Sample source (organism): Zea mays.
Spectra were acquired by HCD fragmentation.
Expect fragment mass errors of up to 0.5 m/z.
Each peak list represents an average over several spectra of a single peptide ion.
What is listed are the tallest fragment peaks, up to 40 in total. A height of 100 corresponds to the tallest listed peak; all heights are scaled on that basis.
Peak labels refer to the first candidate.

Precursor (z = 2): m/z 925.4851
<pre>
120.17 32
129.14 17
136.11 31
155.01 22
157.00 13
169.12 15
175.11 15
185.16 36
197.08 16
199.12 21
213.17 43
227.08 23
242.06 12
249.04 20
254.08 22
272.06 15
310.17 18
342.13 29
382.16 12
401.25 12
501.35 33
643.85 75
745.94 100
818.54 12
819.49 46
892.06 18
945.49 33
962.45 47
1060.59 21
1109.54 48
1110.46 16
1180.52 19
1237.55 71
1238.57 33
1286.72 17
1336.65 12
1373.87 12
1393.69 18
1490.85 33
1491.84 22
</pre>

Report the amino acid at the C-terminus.
R, that is, arginine.

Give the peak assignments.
{"Imm-F": 120.17, "y1": 175.11, "a2": 185.16, "b2": 213.17, "y2-NH3": 272.06, "b3-H2O": 342.13, "y4": 501.35, "y15²⁺": 745.94, "y7": 818.54, "y16²⁺": 819.49, "b10": 945.49, "y9": 962.45, "y10": 1109.54, "y10 13C": 1110.46, "y11": 1180.52, "y12": 1237.55, "y12 13C": 1238.57, "y13": 1336.65, "y14": 1393.69, "y15": 1490.85, "y15 13C": 1491.84}

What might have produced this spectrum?
LVFPGVGAFGSAMDVLNR
ID confidence: 99%
Not ruled out: n/a

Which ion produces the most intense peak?
m/z 745.94 is identified as y15²⁺, representing the last 15 residues (PGVGAFGSAMDVLNR), charge 2+.

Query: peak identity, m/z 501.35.
The annotation at m/z 501.35 is y4, which stands for the last 4 residues (VLNR), charge 1+.